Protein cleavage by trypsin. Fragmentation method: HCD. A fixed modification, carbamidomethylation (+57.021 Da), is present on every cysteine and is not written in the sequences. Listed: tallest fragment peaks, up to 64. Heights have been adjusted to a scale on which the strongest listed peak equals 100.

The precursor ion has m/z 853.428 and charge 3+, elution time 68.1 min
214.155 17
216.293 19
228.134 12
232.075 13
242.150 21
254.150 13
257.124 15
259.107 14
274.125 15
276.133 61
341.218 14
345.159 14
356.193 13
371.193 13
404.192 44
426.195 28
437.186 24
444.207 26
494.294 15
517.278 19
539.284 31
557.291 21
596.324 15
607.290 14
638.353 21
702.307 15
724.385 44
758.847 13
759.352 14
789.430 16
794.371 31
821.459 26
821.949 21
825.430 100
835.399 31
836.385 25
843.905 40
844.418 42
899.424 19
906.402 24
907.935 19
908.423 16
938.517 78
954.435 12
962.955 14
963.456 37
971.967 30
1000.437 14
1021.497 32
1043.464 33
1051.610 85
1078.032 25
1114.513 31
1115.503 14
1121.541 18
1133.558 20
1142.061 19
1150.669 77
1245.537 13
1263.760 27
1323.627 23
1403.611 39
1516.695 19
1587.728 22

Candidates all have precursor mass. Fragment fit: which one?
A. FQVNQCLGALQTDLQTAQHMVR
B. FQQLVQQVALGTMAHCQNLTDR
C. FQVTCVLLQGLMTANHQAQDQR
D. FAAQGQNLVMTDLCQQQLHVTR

Best fit: B
The counts of b and y ions that match are 3 for A, 19 for B, 2 for C and 1 for D.

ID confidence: 99%
Ions assigned: [(906.402, "y7"), (1043.464, "y8"), (1114.513, "y9"), (1245.537, "y10"), (1403.611, "y12"), (702.307, "y12 2+"), (1516.695, "y13"), (758.847, "y13 2+"), (1587.728, "y14"), (794.371, "y14 2+"), (843.905, "y15 2+"), (907.935, "y16 2+"), (971.967, "y17 2+"), (1021.497, "y18 2+"), (1078.032, "y19 2+"), (1142.061, "y20 2+"), (276.133, "b2"), (404.192, "b3"), (517.278, "b4"), (835.399, "y15-NH3 2+"), (899.424, "y16-NH3 2+"), (962.955, "y17-H2O 2+"), (963.456, "y17-NH3 2+"), (1133.558, "y20-NH3 2+"), (259.107, "b2-NH3"), (242.150, "int. ALG"), (341.218, "int. QLV"), (356.193, "int. VQQ"), (759.352, "y13 2+ M+1")]
Looks chimeric with: SVAGEIVLITGAGHGIGR [z=2] - b5 444.207, b6 557.291, y6 596.324, y8 724.385, y9 825.430, y10 938.517, y12 1150.669